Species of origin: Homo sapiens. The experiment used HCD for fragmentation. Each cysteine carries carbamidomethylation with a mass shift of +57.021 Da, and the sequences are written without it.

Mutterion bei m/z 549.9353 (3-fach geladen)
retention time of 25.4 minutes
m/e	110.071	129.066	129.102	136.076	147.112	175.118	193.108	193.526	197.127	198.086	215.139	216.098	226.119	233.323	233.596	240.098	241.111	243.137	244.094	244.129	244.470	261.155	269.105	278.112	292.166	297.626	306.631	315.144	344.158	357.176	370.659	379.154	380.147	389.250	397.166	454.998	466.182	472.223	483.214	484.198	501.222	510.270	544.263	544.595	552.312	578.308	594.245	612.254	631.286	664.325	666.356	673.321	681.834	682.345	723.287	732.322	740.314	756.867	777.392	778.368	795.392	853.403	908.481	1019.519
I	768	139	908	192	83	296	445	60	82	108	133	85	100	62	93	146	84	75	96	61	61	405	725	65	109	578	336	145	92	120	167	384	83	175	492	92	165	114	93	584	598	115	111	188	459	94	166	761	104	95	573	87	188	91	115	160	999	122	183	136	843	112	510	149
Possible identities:
1) HMQSQQLENYKKN, probability 0.99
Calculated monoisotopic mass: 1646.7835 Da
Precursor mass error: +0.4 ppm
Source protein: Dysbindin (DTNBP1, Q96EV8)
Position in protein: 149-161
Measured neutral mass: 1646.784 Da
Order taken from the database: H1-M2, K12-N13
Matched peaks: 261.155 [y2]; 389.250 [y3]; 552.312 [y4]; 666.356 [y5]; 795.392 [y6]; 908.481 [y7]; 269.105 [b2]; 397.166 [b3]; 484.198 [b4]; 612.254 [b5]; 306.631 [b5(2+)]; 740.314 [b6]; 370.659 [b6(2+)]; 853.403 [b7]; 244.129 [y2-NH3]; 777.392 [y6-H2O]; 778.368 [y6-NH3]; 1019.519 [y8-NH3]; 681.834 [y11-NH3(2+)]; 379.154 [b3-H2O]; 466.182 [b4-H2O]; 233.596 [b4-H2O(2+)]; 594.245 [b5-H2O]; 297.626 [b5-H2O(2+)]; 723.287 [b6-NH3]; 483.214 [b8-NH3(2+)]; 241.111 [a2]; 544.263 [prec-NH3(3+)]; 198.086 [int. QS-H2O]; 216.098 [int. QS]; 244.094 [int. EN]; 278.112 [int. NY]; 292.166 [int. YK]; 344.158 [int. QSQ]; 357.176 [int. LEN]; 110.071 [immonium H]; 136.076 [immonium Y]; 544.595 [prec-NH3(3+) 13C]